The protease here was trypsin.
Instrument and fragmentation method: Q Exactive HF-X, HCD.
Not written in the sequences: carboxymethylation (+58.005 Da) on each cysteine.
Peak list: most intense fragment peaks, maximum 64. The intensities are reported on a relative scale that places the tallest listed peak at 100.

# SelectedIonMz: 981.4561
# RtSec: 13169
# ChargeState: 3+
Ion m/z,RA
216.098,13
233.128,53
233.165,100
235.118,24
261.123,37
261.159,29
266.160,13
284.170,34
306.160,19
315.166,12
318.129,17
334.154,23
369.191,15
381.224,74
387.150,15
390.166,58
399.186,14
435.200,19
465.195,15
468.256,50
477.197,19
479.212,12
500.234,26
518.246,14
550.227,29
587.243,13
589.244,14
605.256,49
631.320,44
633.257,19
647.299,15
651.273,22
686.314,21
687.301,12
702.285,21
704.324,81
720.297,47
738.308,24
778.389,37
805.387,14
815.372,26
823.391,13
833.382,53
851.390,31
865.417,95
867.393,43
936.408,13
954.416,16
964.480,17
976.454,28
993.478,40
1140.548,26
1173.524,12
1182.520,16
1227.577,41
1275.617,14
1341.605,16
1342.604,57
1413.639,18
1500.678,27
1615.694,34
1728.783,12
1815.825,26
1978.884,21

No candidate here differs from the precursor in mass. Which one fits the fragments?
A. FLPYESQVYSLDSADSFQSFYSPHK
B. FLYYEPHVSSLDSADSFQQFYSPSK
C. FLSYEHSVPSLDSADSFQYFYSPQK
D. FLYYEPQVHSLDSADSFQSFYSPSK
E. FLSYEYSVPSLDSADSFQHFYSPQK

A, i.e. FLPYESQVYSLDSADSFQSFYSPHK. Tally of matched b and y ions: 19 for A, 3 for B, 2 for C, 2 for D and 3 for E.

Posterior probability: 0.99
Fragment ions: y2+ 284.17, y3+ 381.22, y4+ 468.26, y5+ 631.32, y6+ 778.39, y8+ 993.48, y9+ 1140.55, y10+ 1227.58, y11+ 1342.60, y12+ 1413.64, y13+ 1500.68, y14+ 1615.69, y15+ 1728.78, y16+ 1815.83, y17+ 1978.88, y23++ 1341.61, b2+ 261.16, b7+ 865.42, b8+ 964.48, y2-H2O+ 266.16, y8-NH3+ 976.45, a2+ 233.17, int. SQ 216.10, int. PY-CO 233.13, int. PH 235.12, int. PY 261.12, int. SQV 315.17, int. PYE 390.17, int. PYES 477.20, int. YSLD 479.21, int. PYESQ 605.26, int. PYESQV 704.32